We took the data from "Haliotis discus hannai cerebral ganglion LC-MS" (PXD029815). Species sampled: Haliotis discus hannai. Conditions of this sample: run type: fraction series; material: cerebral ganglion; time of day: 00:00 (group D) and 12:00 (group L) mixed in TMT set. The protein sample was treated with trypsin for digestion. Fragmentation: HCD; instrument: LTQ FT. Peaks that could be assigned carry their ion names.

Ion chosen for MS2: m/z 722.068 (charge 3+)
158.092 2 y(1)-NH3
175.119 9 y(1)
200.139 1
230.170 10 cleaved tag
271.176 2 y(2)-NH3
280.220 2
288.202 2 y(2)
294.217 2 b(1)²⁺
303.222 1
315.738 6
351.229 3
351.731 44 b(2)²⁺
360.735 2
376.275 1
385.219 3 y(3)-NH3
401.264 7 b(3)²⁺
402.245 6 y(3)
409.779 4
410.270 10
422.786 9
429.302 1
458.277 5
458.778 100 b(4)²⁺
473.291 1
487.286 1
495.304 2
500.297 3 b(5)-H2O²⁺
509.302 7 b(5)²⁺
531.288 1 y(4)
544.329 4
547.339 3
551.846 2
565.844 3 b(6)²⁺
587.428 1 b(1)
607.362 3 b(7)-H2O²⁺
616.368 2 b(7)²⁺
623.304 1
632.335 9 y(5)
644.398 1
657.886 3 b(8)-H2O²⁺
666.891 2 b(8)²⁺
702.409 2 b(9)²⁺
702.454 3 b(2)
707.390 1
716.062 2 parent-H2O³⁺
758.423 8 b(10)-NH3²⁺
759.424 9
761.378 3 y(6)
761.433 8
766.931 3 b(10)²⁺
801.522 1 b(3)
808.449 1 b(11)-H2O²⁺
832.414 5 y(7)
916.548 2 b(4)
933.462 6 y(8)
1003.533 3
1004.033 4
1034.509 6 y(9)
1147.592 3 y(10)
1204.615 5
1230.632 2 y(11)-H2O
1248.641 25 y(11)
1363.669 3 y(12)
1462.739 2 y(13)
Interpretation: [TMT6plex]-K[TMT6plex]DVN[Deamidated]TLTTAETENLR
Estimated probability: 0.99
Modifications: a TMT 6/10/11-plex tag on the N-terminus, a TMT 6/10/11-plex tag on K1 and deamidation on N4; Intensity explained: 77%; Cleavages seen: 14 of 14; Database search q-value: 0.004